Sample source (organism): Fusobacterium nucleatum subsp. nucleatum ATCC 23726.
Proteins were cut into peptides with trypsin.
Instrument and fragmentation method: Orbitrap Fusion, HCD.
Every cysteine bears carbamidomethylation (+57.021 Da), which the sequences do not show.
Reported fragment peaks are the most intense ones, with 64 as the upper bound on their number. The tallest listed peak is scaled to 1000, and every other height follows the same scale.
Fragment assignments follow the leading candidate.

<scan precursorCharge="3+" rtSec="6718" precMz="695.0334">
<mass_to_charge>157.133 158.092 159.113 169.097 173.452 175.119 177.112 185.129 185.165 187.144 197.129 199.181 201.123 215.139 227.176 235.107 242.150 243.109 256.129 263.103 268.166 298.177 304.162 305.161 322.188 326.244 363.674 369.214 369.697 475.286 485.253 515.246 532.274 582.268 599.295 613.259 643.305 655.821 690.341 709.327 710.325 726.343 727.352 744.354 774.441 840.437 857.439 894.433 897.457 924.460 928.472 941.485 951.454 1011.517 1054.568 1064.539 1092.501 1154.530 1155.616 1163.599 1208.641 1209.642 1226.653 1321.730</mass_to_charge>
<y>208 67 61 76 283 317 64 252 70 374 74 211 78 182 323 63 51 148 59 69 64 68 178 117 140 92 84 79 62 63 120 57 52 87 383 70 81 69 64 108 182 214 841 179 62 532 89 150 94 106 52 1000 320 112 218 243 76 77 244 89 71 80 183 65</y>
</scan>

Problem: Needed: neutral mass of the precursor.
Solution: 2082.078 Da, which is the difference m/z − 1.00728 multiplied by 3.

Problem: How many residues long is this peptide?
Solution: 18 residues.

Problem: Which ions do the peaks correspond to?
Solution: a2 = 157.133, y1-NH3 = 158.092, y1 = 175.119, b2 = 185.129, internal TL-CO = 187.144, internal TL-H2O = 197.129, internal TL = 215.139, internal LQ = 242.150, internal NQ = 243.109, y2-NH3 = 305.161, y2 = 322.188, y3 = 485.253, b5 = 515.246, y4-NH3 = 582.268, y4 = 599.295, b6 = 643.305, y5-NH3 = 710.325, b7-H2O = 726.343, y5 = 727.352, b7 = 744.354, y6 = 840.437, b8 = 857.439, y15-H2O 2+ = 897.457, y7-NH3 = 924.460, b9 = 928.472, y7 = 941.485, b10-H2O = 1011.517, y8 = 1054.568, y9 = 1155.616, y10-H2O = 1208.641, y10-H2O isotope = 1209.642, y10 = 1226.653, y11-H2O = 1321.730

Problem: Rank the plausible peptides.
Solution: IASENQTLATITLQNYFR
Conf.: almost certain, 99%
Close rivals: none in contention